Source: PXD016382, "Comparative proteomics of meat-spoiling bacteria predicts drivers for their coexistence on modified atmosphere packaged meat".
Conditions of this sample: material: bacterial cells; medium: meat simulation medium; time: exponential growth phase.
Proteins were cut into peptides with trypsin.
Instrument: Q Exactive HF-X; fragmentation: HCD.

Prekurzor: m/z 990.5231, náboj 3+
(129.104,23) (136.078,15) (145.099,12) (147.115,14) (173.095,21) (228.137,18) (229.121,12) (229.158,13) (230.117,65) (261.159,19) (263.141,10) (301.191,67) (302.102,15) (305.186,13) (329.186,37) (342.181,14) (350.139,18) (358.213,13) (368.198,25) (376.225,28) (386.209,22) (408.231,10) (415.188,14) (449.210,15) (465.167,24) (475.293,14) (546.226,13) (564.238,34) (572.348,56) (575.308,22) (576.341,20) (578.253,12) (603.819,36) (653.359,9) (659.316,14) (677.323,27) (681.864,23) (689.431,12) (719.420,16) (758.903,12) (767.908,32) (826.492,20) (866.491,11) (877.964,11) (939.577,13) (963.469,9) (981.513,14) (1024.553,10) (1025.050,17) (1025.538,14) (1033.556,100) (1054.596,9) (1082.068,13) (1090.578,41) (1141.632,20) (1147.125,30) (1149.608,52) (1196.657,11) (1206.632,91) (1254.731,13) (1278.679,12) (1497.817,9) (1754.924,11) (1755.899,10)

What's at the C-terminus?
It is lysine (K).

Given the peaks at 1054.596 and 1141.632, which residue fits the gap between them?
The observed gap, 87.036, agrees with the residue mass of serine (S), 87.032.

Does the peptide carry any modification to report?
Yes, record deamidation on N2.

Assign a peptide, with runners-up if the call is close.
IN(deam)GEYVINPTIEQNELSDIHLTVAGTK
Est. probability: 95%
Next best: none found

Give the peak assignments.
147.115 = y1; 305.186 = y3; 376.225 = y4; 475.293 = y5; 576.341 = y6; 689.431 = y7; 826.492 = y8; 939.577 = y9; 1054.596 = y10; 1141.632 = y11; 1254.731 = y12; 1497.817 = y14; 1754.924 = y16; 877.964 = y16²⁺; 1033.556 = y19²⁺; 1090.578 = y20²⁺; 1147.125 = y21²⁺; 1196.657 = y22²⁺; 229.121 = b2; 415.188 = b4; 578.253 = b5; 677.323 = b6; 129.104 = y1-H2O; 358.213 = y4-H2O; 1024.553 = y19-H2O²⁺; 1025.050 = y19-NH3²⁺; 1082.068 = y20-NH3²⁺; 659.316 = b6-H2O; 228.137 = VAG internal; 230.117 = AGT internal; 302.102 = N(deam)GE internal; 329.186 = TVAG internal; 350.139 = GEY internal; 449.210 = GEYV internal; 465.167 = N(deam)GEY internal; 136.078 = Y immonium

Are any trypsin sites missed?
Count: 0.

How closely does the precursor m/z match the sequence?
The calculated m/z is 990.5083, so the error is +15.0 ppm.

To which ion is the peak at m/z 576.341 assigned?
The peak at m/z 576.341 comes from y6, that is, the last 6 residues (TVAGTK), charge 1+.